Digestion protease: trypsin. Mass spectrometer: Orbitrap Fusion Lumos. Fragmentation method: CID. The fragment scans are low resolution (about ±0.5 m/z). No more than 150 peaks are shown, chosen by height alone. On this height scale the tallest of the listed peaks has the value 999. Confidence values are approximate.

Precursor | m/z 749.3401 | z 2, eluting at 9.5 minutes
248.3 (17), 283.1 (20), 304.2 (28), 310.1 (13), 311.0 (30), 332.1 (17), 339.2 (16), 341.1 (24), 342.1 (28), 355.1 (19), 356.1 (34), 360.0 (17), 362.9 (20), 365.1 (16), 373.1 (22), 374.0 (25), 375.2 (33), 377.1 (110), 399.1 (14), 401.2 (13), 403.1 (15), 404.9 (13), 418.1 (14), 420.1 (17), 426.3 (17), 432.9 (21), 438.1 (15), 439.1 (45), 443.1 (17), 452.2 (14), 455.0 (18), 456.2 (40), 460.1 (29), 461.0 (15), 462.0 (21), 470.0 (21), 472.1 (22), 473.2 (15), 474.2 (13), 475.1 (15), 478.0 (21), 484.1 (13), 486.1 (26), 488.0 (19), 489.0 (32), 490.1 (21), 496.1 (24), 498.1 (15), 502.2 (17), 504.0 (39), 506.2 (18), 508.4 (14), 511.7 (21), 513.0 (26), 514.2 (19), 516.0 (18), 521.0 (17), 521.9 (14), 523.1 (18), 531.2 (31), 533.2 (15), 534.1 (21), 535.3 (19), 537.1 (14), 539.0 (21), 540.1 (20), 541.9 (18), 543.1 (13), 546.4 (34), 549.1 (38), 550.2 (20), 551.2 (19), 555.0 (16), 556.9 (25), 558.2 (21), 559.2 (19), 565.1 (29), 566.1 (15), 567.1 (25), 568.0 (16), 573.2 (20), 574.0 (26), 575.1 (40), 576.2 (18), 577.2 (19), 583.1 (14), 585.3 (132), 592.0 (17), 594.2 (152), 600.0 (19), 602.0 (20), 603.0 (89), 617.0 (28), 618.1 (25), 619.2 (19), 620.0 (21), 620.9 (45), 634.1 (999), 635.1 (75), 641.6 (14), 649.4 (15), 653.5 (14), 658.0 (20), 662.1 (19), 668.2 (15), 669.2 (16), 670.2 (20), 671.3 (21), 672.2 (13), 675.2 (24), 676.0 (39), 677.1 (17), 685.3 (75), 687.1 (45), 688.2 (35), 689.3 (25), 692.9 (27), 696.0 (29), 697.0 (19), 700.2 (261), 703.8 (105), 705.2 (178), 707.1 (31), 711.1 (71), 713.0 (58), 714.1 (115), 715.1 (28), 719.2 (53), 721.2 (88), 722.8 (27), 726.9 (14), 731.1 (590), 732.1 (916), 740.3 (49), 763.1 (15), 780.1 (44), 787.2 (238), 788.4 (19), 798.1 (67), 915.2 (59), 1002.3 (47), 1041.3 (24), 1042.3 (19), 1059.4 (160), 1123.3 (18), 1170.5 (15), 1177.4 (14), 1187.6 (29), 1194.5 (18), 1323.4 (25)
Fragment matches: y2 +ER 304.2 | y3 +A 375.2 | y4 +N 489.0 | y5 +N 603.0 | y6 +P 700.2 | y7 +S 787.2 | y8 +Q 915.2 | y9 +S 1002.3 | y10 +G 1059.4 | y11^2 +Q 594.2 | b2 +FY 311.0 | b3 +Q 439.1 | b4 +G 496.1 | b6 +SQ 711.1 | b7 +S 798.1 | b12 1323.4 | y4-NH3 472.1 | y10-H2O 1041.3 | b4-H2O 478.0 | b5-H2O 565.1 | b7-H2O 780.1 | a2 283.1 | y7 13C 788.4 | y10-H2O 13C 1042.3
Rank 1: FYQGSQSPNNAER 99%
Mods: none | Theoretical neutral mass: 1496.6644 Da | Order not shown by the fragments: F1-Y2